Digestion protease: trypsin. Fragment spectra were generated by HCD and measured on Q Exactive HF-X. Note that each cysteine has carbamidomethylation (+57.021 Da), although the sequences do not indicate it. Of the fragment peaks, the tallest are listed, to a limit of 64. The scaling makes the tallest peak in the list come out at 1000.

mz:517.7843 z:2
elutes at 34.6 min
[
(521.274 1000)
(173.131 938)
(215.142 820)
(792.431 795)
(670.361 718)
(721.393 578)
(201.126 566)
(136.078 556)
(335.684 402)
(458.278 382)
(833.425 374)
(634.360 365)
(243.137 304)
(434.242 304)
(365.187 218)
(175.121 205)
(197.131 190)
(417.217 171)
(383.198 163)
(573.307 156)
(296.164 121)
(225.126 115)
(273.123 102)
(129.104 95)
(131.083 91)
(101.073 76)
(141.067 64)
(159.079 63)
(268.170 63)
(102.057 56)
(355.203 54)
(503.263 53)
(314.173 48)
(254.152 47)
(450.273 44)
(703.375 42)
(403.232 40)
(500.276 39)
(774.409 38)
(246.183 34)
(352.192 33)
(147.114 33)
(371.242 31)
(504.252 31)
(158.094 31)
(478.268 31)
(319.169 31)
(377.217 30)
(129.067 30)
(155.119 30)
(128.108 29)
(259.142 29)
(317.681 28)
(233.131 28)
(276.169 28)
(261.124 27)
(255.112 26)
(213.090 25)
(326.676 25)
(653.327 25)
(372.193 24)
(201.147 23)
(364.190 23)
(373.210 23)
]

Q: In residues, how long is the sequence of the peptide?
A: Number of residues: 10.

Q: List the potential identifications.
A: ELASLSGTTR, probability 99%

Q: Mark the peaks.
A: y5 (521.274), a2 (215.142), y8 (792.431), y7 (721.393), y6 (634.360), b2 (243.137), y4 (434.242), y1 (175.121), y4-NH3 (417.217), b4-H2O (383.198), b3-H2O (296.164), b2-H2O (225.126), internal AS-CO (131.083), internal AS-H2O (141.067), internal AS (159.079), a1 (102.057), y5-H2O (503.263), b3 (314.173), y7-H2O (703.375), y7-H2O++ (352.192), y5-NH3 (504.252), y1-NH3 (158.094), y3 (377.217), y2-NH3 (259.142), y6++ (317.681), y2 (276.169)
Another precursor seems to contribute: TVYPDSPVR [z=2] - b2 (201.126), b3 (364.190), y3 (371.242), y4 (458.278), y5 (573.307), y6 (670.361), y7 (833.425)